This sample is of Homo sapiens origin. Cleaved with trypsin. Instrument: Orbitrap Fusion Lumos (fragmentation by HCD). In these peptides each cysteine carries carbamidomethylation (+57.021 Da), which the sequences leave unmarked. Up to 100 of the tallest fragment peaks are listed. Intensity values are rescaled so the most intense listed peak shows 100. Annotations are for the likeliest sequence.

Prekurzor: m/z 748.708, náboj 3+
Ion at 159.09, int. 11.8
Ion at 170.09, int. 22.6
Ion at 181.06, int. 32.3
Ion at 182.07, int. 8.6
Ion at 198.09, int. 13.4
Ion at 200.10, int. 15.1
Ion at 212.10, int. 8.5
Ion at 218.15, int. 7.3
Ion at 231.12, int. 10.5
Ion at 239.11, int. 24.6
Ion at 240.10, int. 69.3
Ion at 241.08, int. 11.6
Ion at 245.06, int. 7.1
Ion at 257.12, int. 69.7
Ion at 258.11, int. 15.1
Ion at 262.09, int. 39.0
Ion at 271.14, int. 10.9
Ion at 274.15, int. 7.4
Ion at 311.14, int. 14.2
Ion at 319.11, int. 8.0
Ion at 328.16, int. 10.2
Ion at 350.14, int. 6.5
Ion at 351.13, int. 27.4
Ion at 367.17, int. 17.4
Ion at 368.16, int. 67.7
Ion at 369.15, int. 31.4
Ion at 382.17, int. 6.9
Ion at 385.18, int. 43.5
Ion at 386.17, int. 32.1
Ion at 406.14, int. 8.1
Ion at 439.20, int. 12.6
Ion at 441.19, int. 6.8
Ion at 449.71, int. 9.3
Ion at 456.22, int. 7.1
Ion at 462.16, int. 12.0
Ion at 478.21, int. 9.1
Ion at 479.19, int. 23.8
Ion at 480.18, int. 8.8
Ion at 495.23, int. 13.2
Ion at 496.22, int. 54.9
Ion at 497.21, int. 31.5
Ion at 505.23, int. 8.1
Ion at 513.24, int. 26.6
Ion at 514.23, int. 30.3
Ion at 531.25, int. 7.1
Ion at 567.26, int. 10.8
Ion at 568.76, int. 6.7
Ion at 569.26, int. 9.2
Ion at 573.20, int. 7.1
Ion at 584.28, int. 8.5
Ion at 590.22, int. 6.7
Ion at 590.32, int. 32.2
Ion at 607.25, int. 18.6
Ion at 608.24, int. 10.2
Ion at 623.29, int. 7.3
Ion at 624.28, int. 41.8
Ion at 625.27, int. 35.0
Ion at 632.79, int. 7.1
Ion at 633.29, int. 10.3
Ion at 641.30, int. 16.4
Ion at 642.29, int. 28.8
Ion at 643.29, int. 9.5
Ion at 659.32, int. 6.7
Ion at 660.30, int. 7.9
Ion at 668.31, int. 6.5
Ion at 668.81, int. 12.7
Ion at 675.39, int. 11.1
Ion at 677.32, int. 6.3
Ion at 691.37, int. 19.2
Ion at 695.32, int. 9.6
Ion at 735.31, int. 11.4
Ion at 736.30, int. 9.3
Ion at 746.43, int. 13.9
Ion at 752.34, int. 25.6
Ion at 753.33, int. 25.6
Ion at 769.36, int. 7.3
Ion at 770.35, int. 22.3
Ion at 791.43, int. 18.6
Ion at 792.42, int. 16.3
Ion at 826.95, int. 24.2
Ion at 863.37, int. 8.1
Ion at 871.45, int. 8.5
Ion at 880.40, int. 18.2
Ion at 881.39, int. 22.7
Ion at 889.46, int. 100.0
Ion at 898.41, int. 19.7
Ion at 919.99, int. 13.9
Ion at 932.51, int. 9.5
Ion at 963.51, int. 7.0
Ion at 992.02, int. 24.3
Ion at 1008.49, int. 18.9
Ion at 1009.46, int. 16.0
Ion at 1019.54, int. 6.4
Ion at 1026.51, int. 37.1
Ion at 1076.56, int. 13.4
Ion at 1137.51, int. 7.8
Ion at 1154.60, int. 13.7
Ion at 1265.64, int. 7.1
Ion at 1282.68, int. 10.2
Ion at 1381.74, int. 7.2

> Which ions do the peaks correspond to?
218.15	y2 +AK
590.32	y6
691.37	y7 +T
889.46	y9 +PT
1282.68	y12 +QKH
1381.74	y13 +V
791.43	y15++ +SL
826.95	y16++ +A
919.99	y17++ +W
963.51	y18++ +S
992.02	y19++ +G
262.09	b2 +NM(+15.99)
319.11	b3 +G
406.14	b4 +S
863.37	b8
871.45	y9-H2O
1265.64	y12-NH3
198.09	b2-CH4SO
245.06	b2-NH3
1026.51	b10-CH4SO
1154.60	b11-CH4SO
159.09	imm W

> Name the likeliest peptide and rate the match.
NM(+15.99)GSWASLVQKHPTTPSSTAK - 99%

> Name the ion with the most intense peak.
m/z 889.46: y9, the last 9 residues (PTTPSSTAK), charge 1+.

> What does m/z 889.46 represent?
m/z 889.46 = y9; the last 9 residues (PTTPSSTAK), charge 1+.

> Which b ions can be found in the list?
b2, b3, b4 and b8.

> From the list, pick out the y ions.
y2, y6, y7, y9, y12, y13, y15, y16, y17, y18 and y19.